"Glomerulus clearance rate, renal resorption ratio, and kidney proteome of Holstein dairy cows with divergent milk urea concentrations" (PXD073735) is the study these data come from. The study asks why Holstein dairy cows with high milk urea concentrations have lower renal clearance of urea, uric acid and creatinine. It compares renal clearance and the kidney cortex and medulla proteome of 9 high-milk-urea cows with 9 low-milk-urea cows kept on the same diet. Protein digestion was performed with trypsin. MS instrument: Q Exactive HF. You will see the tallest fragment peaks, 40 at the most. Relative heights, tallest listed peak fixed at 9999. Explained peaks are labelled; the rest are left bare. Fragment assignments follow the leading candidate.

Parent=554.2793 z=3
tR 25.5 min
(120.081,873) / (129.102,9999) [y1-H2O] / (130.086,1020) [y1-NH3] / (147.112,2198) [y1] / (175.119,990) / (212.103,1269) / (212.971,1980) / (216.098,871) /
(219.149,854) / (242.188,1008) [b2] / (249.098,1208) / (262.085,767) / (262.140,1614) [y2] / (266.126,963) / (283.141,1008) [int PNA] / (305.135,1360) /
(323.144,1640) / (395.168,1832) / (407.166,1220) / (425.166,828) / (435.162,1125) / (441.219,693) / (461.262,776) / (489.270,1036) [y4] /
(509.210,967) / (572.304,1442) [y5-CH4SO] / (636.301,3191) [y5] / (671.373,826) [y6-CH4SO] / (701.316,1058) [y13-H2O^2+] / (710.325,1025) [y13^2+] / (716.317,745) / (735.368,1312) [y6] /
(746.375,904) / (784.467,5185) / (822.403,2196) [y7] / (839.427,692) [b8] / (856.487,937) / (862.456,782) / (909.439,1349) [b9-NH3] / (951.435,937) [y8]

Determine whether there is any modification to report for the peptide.
Yes, modified as follows: oxidation on M11.

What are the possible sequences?
IKPNAGEESVM(+15.99)NLDK, 99%

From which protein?
Succinate dehydrogenase [ubiquinone] flavoprotein subunit, mitochondrial (SDHA, P31039), residues 485 to 499.

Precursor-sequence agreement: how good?
Since the calculated m/z is 554.2785, the error works out to +1.4 ppm.